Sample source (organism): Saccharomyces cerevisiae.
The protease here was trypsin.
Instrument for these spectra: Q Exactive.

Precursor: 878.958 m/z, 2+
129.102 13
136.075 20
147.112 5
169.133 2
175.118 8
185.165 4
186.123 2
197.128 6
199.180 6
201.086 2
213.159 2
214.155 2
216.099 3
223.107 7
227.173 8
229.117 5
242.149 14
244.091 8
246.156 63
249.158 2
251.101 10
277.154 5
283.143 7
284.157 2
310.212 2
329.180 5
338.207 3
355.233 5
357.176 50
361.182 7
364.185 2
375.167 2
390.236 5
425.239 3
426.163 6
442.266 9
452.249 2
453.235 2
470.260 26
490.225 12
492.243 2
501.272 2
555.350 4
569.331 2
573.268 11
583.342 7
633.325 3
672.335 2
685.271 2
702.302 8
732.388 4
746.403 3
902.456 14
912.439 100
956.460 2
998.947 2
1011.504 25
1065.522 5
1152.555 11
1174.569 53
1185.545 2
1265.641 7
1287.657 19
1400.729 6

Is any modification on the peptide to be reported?
Yes. On the peptide: deamidation on N13.

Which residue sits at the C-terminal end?
R, that is, arginine.

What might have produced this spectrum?
LDQLIYVPLPDEN[Deamidated]AR
Assignment confidence: 0.99

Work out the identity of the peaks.
136.075	imm(Y)
169.133	int. VP-CO
175.118	y1+
197.128	int. VP
199.180	int. LI-CO
214.155	int. QL-CO
216.099	int. DQ-CO
227.173	int. LI
229.117	b2+
242.149	int. QL
244.091	int. DQ
246.156	y2+
249.158	int. IY-CO
277.154	int. IY
310.212	int. VPL
329.180	a3+
355.233	int. QLI
357.176	b3+
361.182	y3+
390.236	int. LIY
442.266	a4+
452.249	b4-H2O+
453.235	b4-NH3+
470.260	b4+
490.225	y4+
555.350	a5+
583.342	b5+
685.271	y6-NH3+
702.302	y6+
746.403	b6+
912.439	y8+
1011.504	y9+
1174.569	y10+
1287.657	y11+
1400.729	y12+